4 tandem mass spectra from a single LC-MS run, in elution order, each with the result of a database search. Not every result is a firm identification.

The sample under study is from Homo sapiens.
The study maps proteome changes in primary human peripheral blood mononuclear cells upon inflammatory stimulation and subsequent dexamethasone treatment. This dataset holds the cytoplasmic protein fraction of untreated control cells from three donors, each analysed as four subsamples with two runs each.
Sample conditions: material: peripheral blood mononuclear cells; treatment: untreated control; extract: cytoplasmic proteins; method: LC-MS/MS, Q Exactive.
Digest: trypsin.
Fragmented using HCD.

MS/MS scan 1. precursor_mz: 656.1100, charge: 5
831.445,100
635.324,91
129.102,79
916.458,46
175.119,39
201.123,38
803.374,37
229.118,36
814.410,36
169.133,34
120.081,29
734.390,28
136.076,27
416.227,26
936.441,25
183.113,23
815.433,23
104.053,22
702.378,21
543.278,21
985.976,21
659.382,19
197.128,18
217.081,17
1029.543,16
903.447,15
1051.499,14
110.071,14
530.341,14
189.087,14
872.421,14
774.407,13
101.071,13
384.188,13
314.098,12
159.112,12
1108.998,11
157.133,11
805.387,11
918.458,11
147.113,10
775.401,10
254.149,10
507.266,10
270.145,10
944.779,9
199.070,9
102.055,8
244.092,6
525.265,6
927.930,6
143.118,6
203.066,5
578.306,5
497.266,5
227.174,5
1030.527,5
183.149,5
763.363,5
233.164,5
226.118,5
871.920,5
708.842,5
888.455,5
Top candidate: LDSELKN[+0.9840]MQDMVEDYRNKYEDEINKR (prob. 0.50) or LDSELKNMQ[+0.9840]DMVEDYRNKYEDEINKR (prob. 0.35) or LDSELKNMQDMVEDYRNKYEDEINKR picked at isotope +1 (prob. 0.15)
Observed mass: 3275.514 Da
Fragment annotation (first sequence): 101.071 -> Q immonium, 102.055 -> E immonium, 104.053 -> M immonium, 136.076 -> Y immonium, 175.119 -> y1, 201.123 -> a2, 229.118 -> b2, 530.341 -> y4, 543.278 -> y12+++, 659.382 -> y5, 774.407 -> y6, 814.410 -> y12++, 871.920 -> y13++, 903.447 -> y7, 927.930 -> y14-NH3++, 936.441 -> y14++, 944.779 -> y22+++, 985.976 -> y15++, 1051.499 -> y16++, 1108.998 -> y17++

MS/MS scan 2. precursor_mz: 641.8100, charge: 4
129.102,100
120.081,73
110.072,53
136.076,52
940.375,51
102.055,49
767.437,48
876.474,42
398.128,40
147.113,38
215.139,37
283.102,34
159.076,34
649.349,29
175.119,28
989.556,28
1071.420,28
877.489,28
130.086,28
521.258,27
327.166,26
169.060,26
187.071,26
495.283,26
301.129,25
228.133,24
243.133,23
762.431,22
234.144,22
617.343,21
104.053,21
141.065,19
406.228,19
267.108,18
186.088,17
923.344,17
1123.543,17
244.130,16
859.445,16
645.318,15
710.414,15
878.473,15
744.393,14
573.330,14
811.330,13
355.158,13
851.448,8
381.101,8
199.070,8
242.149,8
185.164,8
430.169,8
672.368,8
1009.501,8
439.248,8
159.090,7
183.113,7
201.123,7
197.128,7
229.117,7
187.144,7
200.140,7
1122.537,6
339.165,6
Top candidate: EGNDLYHEMIESGVINLKDATSK picked at isotope +1 (prob. 0.90)
Observed mass: 2563.211 Da (M+1 peak)
Fragment annotation: 102.055 -> a1, 104.053 -> M immonium, 110.072 -> H immonium, 129.102 -> y1-H2O, 130.086 -> y1-NH3, 136.076 -> Y immonium, 147.113 -> y1, 159.076 -> a2, 169.060 -> b2-H2O, 187.071 -> b2, 200.140 -> internal IN-CO, 201.123 -> internal DL-CO, 215.139 -> internal IE-CO, 228.133 -> internal IN, 229.117 -> internal DL, 234.144 -> y2, 243.133 -> internal IE, 244.130 -> internal KD, 267.108 -> internal HE, 283.102 -> b3-H2O, 301.129 -> internal YH, 398.128 -> b4-H2O, 406.228 -> y4, 430.169 -> internal YHE, 495.283 -> y9++, 521.258 -> y5, 573.330 -> y11++, 649.349 -> y6, 672.368 -> y13-H2O++, 762.431 -> y7, 811.330 -> b7-H2O, 859.445 -> y8-NH3, 876.474 -> y8, 940.375 -> b8-H2O, 989.556 -> y9, 1009.501 -> y18-NH3++, 1071.420 -> b9-H2O, 1123.543 -> y20-NH3++

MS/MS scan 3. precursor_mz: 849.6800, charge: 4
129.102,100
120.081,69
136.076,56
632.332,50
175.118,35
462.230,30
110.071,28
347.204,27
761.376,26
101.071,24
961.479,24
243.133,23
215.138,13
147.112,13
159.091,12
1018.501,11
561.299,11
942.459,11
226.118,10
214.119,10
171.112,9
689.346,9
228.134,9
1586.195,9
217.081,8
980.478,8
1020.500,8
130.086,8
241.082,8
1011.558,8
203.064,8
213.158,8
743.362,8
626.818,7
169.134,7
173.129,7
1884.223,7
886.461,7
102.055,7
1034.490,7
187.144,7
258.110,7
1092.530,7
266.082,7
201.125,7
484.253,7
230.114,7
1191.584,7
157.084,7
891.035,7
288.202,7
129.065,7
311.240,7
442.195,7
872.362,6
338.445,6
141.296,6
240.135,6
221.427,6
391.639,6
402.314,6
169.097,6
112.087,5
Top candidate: ELVSSKVSGAQEMVSSAKDTVATQLSEAVDATR picked at isotope +1 (prob. 0.55) or ELVSSKVSGAQEMVSSAKDTVATQ[+0.9840]LSEAVDATR (prob. 0.30) or ELVSSKVSGAQ[+0.9840]EMVSSAKDTVATQLSEAVDATR (prob. 0.05)
Observed mass: 3394.691 Da (M+1 peak)
Fragment annotation (first sequence): 101.071 -> Q immonium, 102.055 -> a1, 112.087 -> R-NH3 immonium, 175.118 -> y1, 215.138 -> a2, 243.133 -> b2, 347.204 -> y3, 462.230 -> y4, 561.299 -> y5, 632.332 -> y6, 743.362 -> y7-H2O, 761.376 -> y7, 961.479 -> y9, 1018.501 -> y30+++

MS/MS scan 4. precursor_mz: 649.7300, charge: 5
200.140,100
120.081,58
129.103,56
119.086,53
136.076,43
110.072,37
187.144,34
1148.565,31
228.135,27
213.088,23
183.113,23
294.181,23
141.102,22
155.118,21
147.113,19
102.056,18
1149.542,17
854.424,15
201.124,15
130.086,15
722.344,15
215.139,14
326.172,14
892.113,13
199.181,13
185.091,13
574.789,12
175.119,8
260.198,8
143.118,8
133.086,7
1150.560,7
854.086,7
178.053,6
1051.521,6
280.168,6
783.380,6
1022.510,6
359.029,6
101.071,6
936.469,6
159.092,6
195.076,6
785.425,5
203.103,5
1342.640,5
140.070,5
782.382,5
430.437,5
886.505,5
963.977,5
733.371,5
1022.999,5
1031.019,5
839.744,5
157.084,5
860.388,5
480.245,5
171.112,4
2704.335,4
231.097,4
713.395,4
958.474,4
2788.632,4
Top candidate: NIETIIN[+0.9840]TFHQYSVKLGHPDTLNQGEFK (prob. 0.85) or NIETIINTFHQ[+0.9840]YSVKLGHPDTLNQGEFK (prob. 0.05)
Positional isomers that this scan does not fully resolve.
Observed mass: 3243.614 Da
Fragment annotation (first sequence): 101.071 -> Q immonium, 102.056 -> E immonium, 110.072 -> H immonium, 120.081 -> F immonium, 129.103 -> y1-H2O, 130.086 -> y1-NH3, 136.076 -> Y immonium, 143.118 -> internal LG-CO, 147.113 -> y1, 171.112 -> internal LG, 185.091 -> internal PD-CO, 187.144 -> internal TI-CO, 200.140 -> a2, 203.103 -> internal ET-CO, 213.088 -> internal PD, 215.139 -> internal TI, 228.135 -> b2, 231.097 -> internal ET, 294.181 -> y2, 480.245 -> y4, 574.789 -> y10++, 722.344 -> y6, 733.371 -> y19+++, 782.382 -> y20+++, 854.424 -> y22+++, 892.113 -> y23+++, 936.469 -> y8, 958.474 -> y17-NH3++, 1022.510 -> y18-NH3++, 1031.019 -> y18++, 1051.521 -> y9, 1148.565 -> y10, 1342.640 -> y12